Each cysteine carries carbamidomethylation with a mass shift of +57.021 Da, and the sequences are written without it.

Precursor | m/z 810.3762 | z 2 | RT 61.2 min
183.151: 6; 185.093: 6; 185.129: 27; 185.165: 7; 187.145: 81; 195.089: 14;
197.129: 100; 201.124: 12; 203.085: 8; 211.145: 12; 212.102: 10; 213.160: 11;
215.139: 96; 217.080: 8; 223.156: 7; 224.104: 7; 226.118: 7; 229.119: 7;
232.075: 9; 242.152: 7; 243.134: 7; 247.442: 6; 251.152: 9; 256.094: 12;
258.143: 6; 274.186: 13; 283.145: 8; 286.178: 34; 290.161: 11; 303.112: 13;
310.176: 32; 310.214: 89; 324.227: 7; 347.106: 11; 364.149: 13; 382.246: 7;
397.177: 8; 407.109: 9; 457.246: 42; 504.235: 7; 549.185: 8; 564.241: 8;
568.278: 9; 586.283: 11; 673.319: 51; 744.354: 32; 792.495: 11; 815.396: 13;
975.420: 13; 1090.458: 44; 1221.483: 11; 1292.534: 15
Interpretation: ITLAMDCAASEFYK, probability 99%
Theoretical neutral mass: 1618.7371 Da
Precursor error: +0.5 ppm
Cleavages seen: 11 of 13
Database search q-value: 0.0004
Peptide ends: one end was not made by the enzyme
Residues the ladder does not order: I1-T2, Y13-K14
Peak identities: 310.176: y(2); 457.246: y(3); 586.283: y(4); 673.319: y(5); 744.354: y(6); 815.396: y(7); 975.420: y(8); 1090.458: y(9); 1221.483: y(10); 1292.534: y(11); 215.139: b(2); 568.278: y(4)-H2O; 197.129: b(2)-H2O; 310.214: b(3)-H2O; 187.145: a(2); 185.129: internal-LA; 203.085: internal-AM; 217.080: internal-SE; 232.075: internal-CA; 286.178: internal-TLA; 303.112: internal-CAA; 364.149: internal-SEF

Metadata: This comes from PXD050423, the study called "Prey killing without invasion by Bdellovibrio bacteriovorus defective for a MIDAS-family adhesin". Recorded for this sample: organism: Escherichia coli prey with Bdellovibrio bacteriovorus predator; strain: B. bacteriovorus HD100 Δbd0875 on E. coli S17-1; material: empty bdelloplasts enriched by Percoll gradient; genotype: predator deletion of bd0875 (MIDAS adhesin). Protein digestion was performed with trypsin. Tandem mass spectra were obtained on Q Exactive by means of HCD fragmentation.